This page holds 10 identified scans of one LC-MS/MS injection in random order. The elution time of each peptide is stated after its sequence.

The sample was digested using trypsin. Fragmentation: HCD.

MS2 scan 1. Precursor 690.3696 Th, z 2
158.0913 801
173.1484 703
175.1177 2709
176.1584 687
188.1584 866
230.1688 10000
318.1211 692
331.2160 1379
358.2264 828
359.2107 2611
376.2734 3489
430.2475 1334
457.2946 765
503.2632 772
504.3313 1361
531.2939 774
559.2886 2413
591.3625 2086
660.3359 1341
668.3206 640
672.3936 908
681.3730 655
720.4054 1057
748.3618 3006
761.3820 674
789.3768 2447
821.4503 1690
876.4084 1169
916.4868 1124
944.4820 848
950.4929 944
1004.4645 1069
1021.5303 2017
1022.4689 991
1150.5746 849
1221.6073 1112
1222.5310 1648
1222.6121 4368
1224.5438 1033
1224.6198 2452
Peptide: [TMT6plex]-EAETESQK[TMT6plex] [firm, 99%]
Assigned peaks: {"cleaved tag": 230.1688, "a1+": 331.2160, "b1+": 359.2107, "y1+": 376.2734, "b2+": 430.2475, "y2+": 504.3313, "a3+": 531.2939, "b3+": 559.2886, "y3+": 591.3625, "b4+": 660.3359, "y4+": 720.4054, "a5+": 761.3820, "b5+": 789.3768, "y5+": 821.4503, "b6+": 876.4084, "y6+": 950.4929, "b7+": 1004.4645, "y7+": 1021.5303}
tR = 9.3 min

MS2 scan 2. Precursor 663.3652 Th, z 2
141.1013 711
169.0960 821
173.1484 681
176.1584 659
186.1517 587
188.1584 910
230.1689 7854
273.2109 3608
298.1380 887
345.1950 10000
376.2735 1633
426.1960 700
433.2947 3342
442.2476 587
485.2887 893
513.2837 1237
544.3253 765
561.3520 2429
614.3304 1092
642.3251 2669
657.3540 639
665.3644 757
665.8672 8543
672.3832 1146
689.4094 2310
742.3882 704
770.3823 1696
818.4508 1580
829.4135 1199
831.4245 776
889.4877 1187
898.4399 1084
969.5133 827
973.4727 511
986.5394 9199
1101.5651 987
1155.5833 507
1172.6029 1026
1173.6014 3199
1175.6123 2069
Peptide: [TMT6plex]-DVVEDYK[TMT6plex] [good, 90%]
Assigned peaks: {"cleaved tag": 230.1689, "b1+": 345.1950, "y1+": 376.2735, "b4+": 672.3832}
tR = 9.9 min

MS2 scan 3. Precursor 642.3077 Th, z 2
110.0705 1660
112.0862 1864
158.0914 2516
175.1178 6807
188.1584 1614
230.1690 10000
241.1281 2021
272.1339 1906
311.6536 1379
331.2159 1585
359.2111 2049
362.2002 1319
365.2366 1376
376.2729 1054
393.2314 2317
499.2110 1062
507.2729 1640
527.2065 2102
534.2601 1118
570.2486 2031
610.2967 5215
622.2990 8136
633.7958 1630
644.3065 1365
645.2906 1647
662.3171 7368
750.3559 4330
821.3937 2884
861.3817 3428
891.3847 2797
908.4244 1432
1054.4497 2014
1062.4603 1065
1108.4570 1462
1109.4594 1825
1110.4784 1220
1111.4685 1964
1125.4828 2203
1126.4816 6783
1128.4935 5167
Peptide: [TMT6plex]-YNDQASSNR [firm, 99%]
Assigned peaks: {"Imm-R-NH3": 112.0862, "y1-NH3+": 158.0914, "y1+": 175.1178, "cleaved tag": 230.1690, "y2-NH3+": 272.1339, "a1+": 365.2366, "b1+": 393.2314, "b2+": 507.2729, "y5+": 534.2601, "b3+": 622.2990, "parent-NH3++": 633.7958, "y6-H2O+": 644.3065, "y6-NH3+": 645.2906, "y6+": 662.3171, "b4+": 750.3559, "b5+": 821.3937, "y8+": 891.3847, "b6+": 908.4244}
tR = 7.7 min

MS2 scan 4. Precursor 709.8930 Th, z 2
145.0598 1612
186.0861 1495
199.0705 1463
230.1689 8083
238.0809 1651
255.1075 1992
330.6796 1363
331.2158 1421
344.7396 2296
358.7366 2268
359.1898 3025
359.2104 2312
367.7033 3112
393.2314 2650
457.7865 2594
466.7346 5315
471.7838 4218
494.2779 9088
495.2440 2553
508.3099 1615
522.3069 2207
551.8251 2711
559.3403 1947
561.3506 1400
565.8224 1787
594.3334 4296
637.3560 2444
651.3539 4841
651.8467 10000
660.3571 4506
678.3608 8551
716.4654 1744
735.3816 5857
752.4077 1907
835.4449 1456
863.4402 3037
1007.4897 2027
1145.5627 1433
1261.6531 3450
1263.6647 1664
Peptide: [TMT6plex]-EK[TMT6plex]PETSGNV [firm, 99%]
Assigned peaks: {"cleaved tag": 230.1689, "a1+": 331.2158, "b1+": 359.2104, "b4++": 471.7838, "b5++": 522.3069, "b6++": 565.8224, "b7++": 594.3334, "b8++": 651.3539, "b2+": 716.4654}
tR = 11.6 min

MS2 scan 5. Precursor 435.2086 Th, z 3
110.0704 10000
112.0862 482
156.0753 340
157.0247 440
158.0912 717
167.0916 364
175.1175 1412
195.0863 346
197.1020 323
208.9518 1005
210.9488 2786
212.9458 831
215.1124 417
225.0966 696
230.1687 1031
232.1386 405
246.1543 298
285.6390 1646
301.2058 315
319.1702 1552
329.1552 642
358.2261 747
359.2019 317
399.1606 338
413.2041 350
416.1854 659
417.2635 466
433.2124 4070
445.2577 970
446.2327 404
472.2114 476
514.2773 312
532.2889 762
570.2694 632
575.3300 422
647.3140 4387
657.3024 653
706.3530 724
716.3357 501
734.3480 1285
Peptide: [TMT6plex]-AGSSDSHNSGR [firm, 99%]
Assigned peaks: {"Imm-H": 110.0704, "Imm-R-NH3": 112.0862, "y1-NH3+": 158.0912, "y1+": 175.1175, "SH-CO internal": 197.1020, "y2-NH3+": 215.1124, "SH internal": 225.0966, "cleaved tag": 230.1687, "y2+": 232.1386, "y5++": 285.6390, "b1+": 301.2058, "y3+": 319.1702, "y6++": 329.1552, "b2+": 358.2261, "y4-NH3+": 416.1854, "a3+": 417.2635, "y4+": 433.2124, "b3+": 445.2577, "b4-H2O+": 514.2773, "b4+": 532.2889, "y5+": 570.2694, "b5+": 647.3140, "y6+": 657.3024, "a6+": 706.3530, "b6-H2O+": 716.3357, "b6+": 734.3480}
tR = 5.6 min

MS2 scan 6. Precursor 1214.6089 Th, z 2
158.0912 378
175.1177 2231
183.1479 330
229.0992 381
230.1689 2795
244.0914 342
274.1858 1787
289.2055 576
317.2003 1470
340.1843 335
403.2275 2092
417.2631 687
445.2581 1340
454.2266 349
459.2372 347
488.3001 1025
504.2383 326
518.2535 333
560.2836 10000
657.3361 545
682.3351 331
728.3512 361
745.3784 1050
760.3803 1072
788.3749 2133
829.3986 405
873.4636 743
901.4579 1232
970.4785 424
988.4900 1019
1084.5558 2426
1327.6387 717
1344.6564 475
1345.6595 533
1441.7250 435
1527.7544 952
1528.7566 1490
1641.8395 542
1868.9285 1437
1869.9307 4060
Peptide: [TMT6plex]-SQDPMISINEPLENLDEVR [firm, 99%]
Assigned peaks: {"y1-NH3+": 158.0912, "y1+": 175.1177, "PM internal": 229.0992, "cleaved tag": 230.1689, "QD internal": 244.0914, "y2+": 274.1858, "a1+": 289.2055, "b1+": 317.2003, "EPL internal": 340.1843, "y3+": 403.2275, "a2+": 417.2631, "b2+": 445.2581, "INEP internal": 454.2266, "y4+": 518.2535, "b3+": 560.2836, "b4+": 657.3361, "PLENLD internal": 682.3351, "y6-NH3+": 728.3512, "y6+": 745.3784, "a5+": 760.3803, "b5+": 788.3749, "a6+": 873.4636, "b6+": 901.4579, "b7-H2O+": 970.4785, "b7+": 988.4900, "y9+": 1084.5558, "y11+": 1327.6387, "b10+": 1344.6564, "b10+ isotope": 1345.6595, "y13+": 1527.7544, "y13+ isotope": 1528.7566, "y16+": 1868.9285}
tR = 30.8 min

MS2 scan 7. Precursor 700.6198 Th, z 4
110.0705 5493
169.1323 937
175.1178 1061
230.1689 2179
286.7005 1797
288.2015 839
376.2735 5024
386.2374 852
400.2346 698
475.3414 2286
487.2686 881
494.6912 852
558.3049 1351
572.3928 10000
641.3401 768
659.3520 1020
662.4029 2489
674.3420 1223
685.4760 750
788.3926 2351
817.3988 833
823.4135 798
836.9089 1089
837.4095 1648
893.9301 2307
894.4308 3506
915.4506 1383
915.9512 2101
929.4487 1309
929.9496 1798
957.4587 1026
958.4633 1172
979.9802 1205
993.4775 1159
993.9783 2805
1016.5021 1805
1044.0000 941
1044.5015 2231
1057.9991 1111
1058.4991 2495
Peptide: [TMT6plex]-GEAATELDLEREENAQELPVK[TMT6plex] [firm, 99%]
Assigned peaks: {"cleaved tag": 230.1689, "y3++": 286.7005, "y1+": 376.2735, "y2+": 475.3414, "b3+": 487.2686, "b4+": 558.3049, "y3+": 572.3928, "b5-H2O+": 641.3401, "b5+": 659.3520, "y4+": 685.4760, "b6+": 788.3926, "b13++": 836.9089, "b13++ isotope": 837.4095, "b14++": 893.9301, "b14++ isotope": 894.4308, "b15++": 929.4487, "b15++ isotope": 929.9496, "b16++": 993.4775, "b8+": 1016.5021, "b17++": 1057.9991, "b17++ isotope": 1058.4991}
tR = 32.3 min

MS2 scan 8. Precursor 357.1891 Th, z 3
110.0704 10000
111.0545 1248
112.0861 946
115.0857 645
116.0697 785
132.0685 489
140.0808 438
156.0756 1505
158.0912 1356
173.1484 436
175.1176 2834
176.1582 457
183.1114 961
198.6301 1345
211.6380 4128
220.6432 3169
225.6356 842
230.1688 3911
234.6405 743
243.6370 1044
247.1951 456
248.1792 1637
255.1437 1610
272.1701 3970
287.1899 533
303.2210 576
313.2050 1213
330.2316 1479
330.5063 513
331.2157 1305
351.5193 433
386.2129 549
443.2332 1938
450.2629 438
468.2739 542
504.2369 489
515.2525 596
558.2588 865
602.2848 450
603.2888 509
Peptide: [TMT6plex]-THSNEPR [firm, 99%]
Assigned peaks: {"Imm-H": 110.0704, "Imm-R-NH3": 112.0861, "y1-NH3+": 158.0912, "y1+": 175.1176, "b2-H2O++": 225.6356, "cleaved tag": 230.1688, "b2++": 234.6405, "y2-NH3+": 255.1437, "y2+": 272.1701, "a1+": 303.2210, "b1+": 331.2157, "b2-H2O+": 450.2629, "b2+": 468.2739, "y4+": 515.2525, "y5+": 602.2848}
tR = 6.1 min

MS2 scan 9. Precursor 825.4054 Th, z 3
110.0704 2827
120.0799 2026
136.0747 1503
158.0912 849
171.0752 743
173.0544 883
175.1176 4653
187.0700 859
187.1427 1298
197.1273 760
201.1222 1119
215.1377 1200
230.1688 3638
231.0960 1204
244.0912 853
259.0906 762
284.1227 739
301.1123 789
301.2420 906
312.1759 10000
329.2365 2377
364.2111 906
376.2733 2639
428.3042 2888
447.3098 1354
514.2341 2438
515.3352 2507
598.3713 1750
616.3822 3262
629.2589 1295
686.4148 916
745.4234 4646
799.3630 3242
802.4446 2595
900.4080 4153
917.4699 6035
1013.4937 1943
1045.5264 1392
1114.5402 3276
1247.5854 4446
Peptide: [TMT6plex]-VVSTEGDQSDITLTGLDSDHR [firm, 99%]
Assigned peaks: {"Imm-H": 110.0704, "y1-NH3+": 158.0912, "GD internal": 173.0544, "y1+": 175.1176, "EG internal": 187.0700, "IT-CO internal": 187.1427, "IT-H2O internal": 197.1273, "IT internal": 215.1377, "cleaved tag": 230.1688, "TE internal": 231.0960, "DQ internal": 244.0912, "GDQ internal": 301.1123, "a1+": 301.2420, "y2+": 312.1759, "b1+": 329.2365, "b2+": 428.3042, "y4+": 514.2341, "b3+": 515.3352, "b4-H2O+": 598.3713, "b4+": 616.3822, "y5+": 629.2589, "b5+": 745.4234, "y7+": 799.3630, "b6+": 802.4446, "y8+": 900.4080, "b7+": 917.4699, "y9+": 1013.4937, "b8+": 1045.5264, "y10+": 1114.5402, "b10+": 1247.5854}
tR = 28.8 min

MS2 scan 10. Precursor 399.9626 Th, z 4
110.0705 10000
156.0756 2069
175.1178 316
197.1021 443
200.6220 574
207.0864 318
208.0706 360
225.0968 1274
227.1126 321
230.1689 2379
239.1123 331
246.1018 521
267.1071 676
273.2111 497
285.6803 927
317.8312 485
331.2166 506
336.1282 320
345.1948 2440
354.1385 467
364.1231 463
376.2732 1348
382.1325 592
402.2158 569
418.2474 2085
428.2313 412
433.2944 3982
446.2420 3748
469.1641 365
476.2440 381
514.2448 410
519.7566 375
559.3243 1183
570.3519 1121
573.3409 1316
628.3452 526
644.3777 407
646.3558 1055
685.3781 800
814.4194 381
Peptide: [TMT6plex]-DTLSHEDHGK[TMT6plex] [firm, 99%]
Assigned peaks: {"Imm-H": 110.0705, "SH-CO internal": 197.1021, "SH-H2O internal": 207.0864, "SH internal": 225.0968, "cleaved tag": 230.1689, "HE-CO internal": 239.1123, "HE internal": 267.1071, "y3++": 285.6803, "y6+++": 317.8312, "SHE-H2O internal": 336.1282, "b1+": 345.1948, "SHE internal": 354.1385, "HED-H2O internal": 364.1231, "y1+": 376.2732, "HED internal": 382.1325, "a2+": 418.2474, "b2-H2O+": 428.2313, "y2+": 433.2944, "b2+": 446.2420, "SHED internal": 469.1641, "y6++": 476.2440, "b7++": 514.2448, "y7++": 519.7566, "b3+": 559.3243, "y3+": 570.3519, "b4-H2O+": 628.3452, "b4+": 646.3558, "y4+": 685.3781, "y5+": 814.4194}
tR = 9.2 min